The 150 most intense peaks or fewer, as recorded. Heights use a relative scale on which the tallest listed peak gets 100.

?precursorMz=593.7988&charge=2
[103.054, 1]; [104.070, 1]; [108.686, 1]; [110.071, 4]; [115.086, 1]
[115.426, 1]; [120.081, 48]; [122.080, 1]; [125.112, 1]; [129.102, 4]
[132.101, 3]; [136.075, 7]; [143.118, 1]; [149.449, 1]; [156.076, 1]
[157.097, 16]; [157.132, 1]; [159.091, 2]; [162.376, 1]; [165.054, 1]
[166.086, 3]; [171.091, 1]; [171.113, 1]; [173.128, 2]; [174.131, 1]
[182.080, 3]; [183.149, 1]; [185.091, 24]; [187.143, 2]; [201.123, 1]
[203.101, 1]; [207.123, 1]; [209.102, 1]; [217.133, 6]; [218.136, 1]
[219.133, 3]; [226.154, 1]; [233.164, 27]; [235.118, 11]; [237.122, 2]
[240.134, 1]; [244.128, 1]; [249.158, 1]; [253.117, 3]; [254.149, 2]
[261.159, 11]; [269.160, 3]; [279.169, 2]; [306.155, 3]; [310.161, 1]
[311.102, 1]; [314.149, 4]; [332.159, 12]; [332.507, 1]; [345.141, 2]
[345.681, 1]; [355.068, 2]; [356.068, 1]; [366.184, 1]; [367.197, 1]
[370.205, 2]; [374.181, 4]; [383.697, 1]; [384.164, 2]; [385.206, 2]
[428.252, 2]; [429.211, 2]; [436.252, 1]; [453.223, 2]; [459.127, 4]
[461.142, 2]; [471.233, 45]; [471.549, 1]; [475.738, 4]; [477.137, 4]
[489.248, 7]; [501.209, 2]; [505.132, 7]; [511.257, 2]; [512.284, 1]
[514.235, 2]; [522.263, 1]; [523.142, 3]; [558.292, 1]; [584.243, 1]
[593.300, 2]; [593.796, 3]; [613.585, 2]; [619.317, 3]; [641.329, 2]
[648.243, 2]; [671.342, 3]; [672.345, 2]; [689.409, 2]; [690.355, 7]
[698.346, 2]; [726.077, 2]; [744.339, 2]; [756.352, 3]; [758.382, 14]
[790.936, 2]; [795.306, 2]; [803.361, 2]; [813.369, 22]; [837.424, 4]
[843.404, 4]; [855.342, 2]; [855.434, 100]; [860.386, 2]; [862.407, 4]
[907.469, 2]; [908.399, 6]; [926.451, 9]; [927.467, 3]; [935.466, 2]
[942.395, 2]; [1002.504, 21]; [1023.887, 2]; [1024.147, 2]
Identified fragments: y_1 +F at 166.086 | y_2 +A at 237.122 | y_3 +H at 374.181 | y_4 +P at 471.233 | y_6 +SI at 671.342 | y_7 +S at 758.382 | y_8 +P at 855.434 | y_9 +F at 1002.504 | b_2 +SP at 185.091 | b_3 +F at 332.159 | b_4 +P at 429.211 | b_9^2+ at 475.738 | b_10^2+ +A at 511.257 | y_4-H2O at 453.223 | y_8-H2O at 837.424 | b_3-H2O at 314.149 | b_7-H2O at 698.346 | a_2 at 157.097 | parent^2+ at 593.796 | int(SI-CO) at 173.128 | int(SI) at 201.123 | int(PH-CO) at 207.123 | int(HA) at 209.102 | int(PH) at 235.118 | int(PHA) at 306.155 | int(PSSI) at 385.206 | int(PSSIPH) at 619.317 | imm(H) at 110.071 | imm(F) at 120.081 | int(SI-CO) isotope at 174.131 | y_6 isotope at 672.345
Top candidate: SPFPSSIPHAF (confident, 99%)
Precursor error: +1.0 ppm; Explained intensity: 58%; Backbone bonds with an ion: 8 of 10; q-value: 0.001; Observed mass: 1185.583 Da; Stretches of unproven order: S1-P2, S6-I7

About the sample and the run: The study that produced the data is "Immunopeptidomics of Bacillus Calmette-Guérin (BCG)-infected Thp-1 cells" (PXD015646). The sample: organism: Homo sapiens infected with Mycobacterium bovis BCG; strain: THP-1; material: macrophage-like cells (PMA-differentiated); treatment: infection with BCG-GFP; extract: HLA class I-bound peptides (W6/32 immunoprecipitation); fraction: pooled odd HPLC fractions. The workflow contained no protease digestion step. Measured on Orbitrap Fusion Lumos.